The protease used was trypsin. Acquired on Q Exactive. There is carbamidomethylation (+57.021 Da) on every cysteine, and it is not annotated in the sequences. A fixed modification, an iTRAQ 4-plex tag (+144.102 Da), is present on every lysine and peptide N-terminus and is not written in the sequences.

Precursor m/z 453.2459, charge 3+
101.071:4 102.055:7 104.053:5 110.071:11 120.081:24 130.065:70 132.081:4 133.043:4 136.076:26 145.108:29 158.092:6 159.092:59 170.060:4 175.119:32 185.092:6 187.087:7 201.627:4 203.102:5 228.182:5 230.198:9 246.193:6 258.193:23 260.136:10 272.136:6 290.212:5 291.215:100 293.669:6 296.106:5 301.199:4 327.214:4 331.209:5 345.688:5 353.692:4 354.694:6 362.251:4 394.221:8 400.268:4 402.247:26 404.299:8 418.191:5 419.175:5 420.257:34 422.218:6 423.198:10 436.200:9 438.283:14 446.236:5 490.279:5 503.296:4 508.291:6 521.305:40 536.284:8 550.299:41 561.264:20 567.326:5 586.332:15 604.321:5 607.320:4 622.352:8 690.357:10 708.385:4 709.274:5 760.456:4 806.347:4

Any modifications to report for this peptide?
No modifications to list.

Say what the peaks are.
291.215,y1
420.257,y2
521.305,y3
622.352,y4
258.193,b1
550.299,b3
402.247,y2-H2O
201.627,y2-H2O(2+)
503.296,y3-H2O
230.198,a1
185.092,int. TT-H2O
203.102,int. TT
102.055,immonium E
136.076,immonium Y
159.092,immonium W
145.108,tag ion

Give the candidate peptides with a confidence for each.
LYEWTTEK
Confidence in the match: confident, 99%